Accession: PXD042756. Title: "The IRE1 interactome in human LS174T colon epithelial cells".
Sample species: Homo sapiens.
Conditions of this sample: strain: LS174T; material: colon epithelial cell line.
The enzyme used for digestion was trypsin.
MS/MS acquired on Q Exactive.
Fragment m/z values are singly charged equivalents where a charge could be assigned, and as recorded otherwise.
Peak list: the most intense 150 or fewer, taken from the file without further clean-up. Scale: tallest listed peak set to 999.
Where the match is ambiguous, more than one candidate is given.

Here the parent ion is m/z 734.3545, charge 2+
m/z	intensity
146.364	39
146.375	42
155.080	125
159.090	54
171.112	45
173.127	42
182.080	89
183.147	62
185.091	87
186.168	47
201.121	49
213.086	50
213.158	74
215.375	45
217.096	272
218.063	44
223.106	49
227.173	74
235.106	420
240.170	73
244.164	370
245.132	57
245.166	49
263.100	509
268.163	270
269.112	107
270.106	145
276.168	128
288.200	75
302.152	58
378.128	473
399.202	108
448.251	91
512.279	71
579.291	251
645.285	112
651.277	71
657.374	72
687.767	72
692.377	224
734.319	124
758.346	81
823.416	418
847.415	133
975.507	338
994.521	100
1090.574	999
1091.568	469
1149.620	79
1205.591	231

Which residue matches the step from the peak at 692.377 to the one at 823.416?
The distance between the peaks is 131.039, which fits the residue mass of methionine (M), 131.040.

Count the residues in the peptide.
Residue count: 13.

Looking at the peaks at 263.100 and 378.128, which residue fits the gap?
Here the gap is 115.028, a match for aspartate (D) with its residue mass of 115.027.

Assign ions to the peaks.
y2 +KP 244.164
y4 +GF 448.251
y5 +M 579.291
y6 +L 692.377
y7 +M 823.416
y10 +PGL 1090.574
y11 +D 1205.591
b2 +FD 263.100
b3 +D 378.128
b6 +PGL 645.285
a2 235.106
internal-PG 155.080
internal-GL 171.112
internal-DP-28 185.091
internal-DP 213.086
internal-LM 245.132
internal-PGL 268.163
internal-DPG 270.106
internal-FK 276.168
internal-GLM 302.152
internal-PGLM 399.202
y2 M+1 245.166
y10 M+1 1091.568

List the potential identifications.
FDDPGLMLMGFKP
Reliability: 0.99

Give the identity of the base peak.
Assignment for m/z 1090.574: y10, i.e. the last 10 residues (PGLMLMGFKP), charge 1+.